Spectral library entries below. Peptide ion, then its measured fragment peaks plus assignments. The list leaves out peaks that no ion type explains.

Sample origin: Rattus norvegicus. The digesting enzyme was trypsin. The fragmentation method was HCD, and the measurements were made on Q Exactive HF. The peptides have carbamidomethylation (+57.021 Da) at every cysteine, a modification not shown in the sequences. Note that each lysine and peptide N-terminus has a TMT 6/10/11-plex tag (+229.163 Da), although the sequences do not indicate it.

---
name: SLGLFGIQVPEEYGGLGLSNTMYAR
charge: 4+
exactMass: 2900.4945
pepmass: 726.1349
MZ: [101.072, 120.081, 136.076, 175.120, 199.108, 227.103, 230.170, 356.146, 409.221, 540.262, 600.393, 747.465, 755.348, 804.486, 842.382, 917.574, 1012.489, 1045.624, 1144.697, 1239.635]
abundance: [17, 83, 17, 19, 14, 25, 16, 37, 13, 12, 31, 19, 15, 100, 54, 29, 39, 32, 30, 15]
assignment: ["imm Q", "imm F", "imm Y", "y1", "int. PE-CO", "int. PE", "cleaved tag", "int. PEE", "y3", "y4", "b4", "b5", "y6", "b6", "y7", "b7", "y9", "b8", "b9", "y12"]
Reliability: 99%

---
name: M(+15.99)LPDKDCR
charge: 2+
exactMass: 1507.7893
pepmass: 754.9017
MZ: [157.109, 175.119, 230.171, 335.150, 377.206, 404.218, 426.291, 490.293, 638.376, 702.373, 722.904, 807.434, 1019.512, 1110.660, 1132.608, 1174.658]
abundance: [1, 7, 4, 26, 2, 1, 3, 2, 4, 3, 100, 6, 3, 9, 2, 4]
assignment: ["y1-H2O", "y1", "cleaved tag", "y2", "b1", "y4 2+", "b2-CH4SO", "b2", "b4-CH4SO", "b4", "parent-CH4SO 2+", "y4", "y6", "b6-CH4SO", "y7", "b6"]
Reliability: 99%

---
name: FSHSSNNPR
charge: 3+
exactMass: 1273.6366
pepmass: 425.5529
MZ: [110.072, 112.087, 120.081, 158.092, 175.119, 230.170, 255.145, 272.170, 301.168, 344.683, 377.238, 419.550, 436.275, 446.257, 464.272, 500.260, 587.291, 601.328, 674.322]
abundance: [100, 14, 5, 16, 97, 19, 14, 16, 14, 6, 9, 15, 8, 5, 41, 15, 28, 9, 38]
assignment: ["imm H", "imm R-NH3", "imm F", "y1-NH3", "y1", "cleaved tag", "y2-NH3", "y2", "b3 2+", "b4 2+", "b1", "parent-H2O 3+", "a2", "b2-H2O", "b2", "y4", "y5", "b3", "y6"]
Reliability: 99%

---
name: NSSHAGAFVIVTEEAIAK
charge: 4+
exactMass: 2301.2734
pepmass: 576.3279
MZ: [102.056, 110.072, 230.171, 376.276, 427.723, 447.314, 501.254, 550.789, 560.399, 607.331, 656.865, 657.370, 707.383]
abundance: [24, 24, 33, 100, 16, 81, 37, 68, 27, 42, 15, 16, 23]
assignment: ["imm E", "imm H", "cleaved tag", "y1", "b7 2+", "y2", "b8 2+", "b9 2+", "y3", "b10 2+", "b11 2+", "b11 2+ isotope", "b12 2+"]
Reliability: 99%